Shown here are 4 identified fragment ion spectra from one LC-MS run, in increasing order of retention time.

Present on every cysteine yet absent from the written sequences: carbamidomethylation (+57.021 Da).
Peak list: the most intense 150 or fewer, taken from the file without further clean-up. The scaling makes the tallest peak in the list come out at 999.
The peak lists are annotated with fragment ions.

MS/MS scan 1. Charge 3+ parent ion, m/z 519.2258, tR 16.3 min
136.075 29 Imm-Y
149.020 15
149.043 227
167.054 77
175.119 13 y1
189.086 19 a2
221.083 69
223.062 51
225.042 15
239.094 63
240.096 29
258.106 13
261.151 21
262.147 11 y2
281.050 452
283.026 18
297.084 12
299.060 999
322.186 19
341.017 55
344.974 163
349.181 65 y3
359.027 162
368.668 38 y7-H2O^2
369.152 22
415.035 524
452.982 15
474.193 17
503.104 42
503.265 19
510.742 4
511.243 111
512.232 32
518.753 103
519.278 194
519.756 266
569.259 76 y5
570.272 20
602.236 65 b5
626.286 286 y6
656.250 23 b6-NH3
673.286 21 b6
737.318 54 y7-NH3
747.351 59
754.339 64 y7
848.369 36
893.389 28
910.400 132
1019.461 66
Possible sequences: {"SEQQEAEQGGYSSR": 0.99}
Modified residues: none

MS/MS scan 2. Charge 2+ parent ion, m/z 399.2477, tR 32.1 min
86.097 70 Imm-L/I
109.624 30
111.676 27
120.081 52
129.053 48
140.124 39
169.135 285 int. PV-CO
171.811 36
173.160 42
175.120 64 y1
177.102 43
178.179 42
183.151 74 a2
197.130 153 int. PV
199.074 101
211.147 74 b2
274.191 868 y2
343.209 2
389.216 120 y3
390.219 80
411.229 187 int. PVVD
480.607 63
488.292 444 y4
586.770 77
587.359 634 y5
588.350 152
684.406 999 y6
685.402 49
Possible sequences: {"LPVVDVR": 0.99}
Modified residues: none

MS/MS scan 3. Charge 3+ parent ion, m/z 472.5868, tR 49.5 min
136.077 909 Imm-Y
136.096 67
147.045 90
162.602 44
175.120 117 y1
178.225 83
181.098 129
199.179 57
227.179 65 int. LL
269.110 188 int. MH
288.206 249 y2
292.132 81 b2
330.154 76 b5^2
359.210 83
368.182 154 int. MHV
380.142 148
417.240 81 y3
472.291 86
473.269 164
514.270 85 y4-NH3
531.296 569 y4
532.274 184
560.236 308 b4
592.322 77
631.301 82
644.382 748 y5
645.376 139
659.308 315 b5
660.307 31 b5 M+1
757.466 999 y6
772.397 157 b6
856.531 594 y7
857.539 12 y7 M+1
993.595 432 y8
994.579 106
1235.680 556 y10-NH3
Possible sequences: {"YQMHVLLNELR": 0.99}
Modified residues: none

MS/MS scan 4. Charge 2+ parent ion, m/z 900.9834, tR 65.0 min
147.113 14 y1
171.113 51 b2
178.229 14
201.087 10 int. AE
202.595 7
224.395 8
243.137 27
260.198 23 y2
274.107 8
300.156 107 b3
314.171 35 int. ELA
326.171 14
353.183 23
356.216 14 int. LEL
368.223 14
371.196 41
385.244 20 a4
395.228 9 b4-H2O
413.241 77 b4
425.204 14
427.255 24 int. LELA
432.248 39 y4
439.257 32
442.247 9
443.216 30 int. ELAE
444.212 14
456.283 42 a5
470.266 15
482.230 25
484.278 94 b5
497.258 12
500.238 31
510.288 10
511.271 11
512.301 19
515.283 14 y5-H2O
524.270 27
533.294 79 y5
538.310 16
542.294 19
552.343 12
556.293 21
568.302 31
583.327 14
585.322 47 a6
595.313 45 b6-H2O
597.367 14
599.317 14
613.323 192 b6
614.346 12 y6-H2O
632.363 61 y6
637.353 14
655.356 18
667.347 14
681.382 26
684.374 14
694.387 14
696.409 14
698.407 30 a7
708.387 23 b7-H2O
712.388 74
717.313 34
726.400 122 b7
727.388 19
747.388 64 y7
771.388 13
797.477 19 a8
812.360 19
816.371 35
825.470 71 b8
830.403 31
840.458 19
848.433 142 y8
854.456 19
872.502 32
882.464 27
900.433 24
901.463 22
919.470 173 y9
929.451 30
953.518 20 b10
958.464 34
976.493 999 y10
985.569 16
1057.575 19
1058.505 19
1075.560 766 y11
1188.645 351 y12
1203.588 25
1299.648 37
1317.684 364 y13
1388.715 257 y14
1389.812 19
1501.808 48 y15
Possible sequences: {"GLELAEIVGATDVTGDIK": 0.99}
Modified residues: none

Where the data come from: Species: Drosophila melanogaster. Recorded for this sample: strain: S2 cells; material: nuclear extract; extract: immunoprecipitation eluate. Proteins were cut into peptides with trypsin. Data acquired on Orbitrap Fusion Lumos.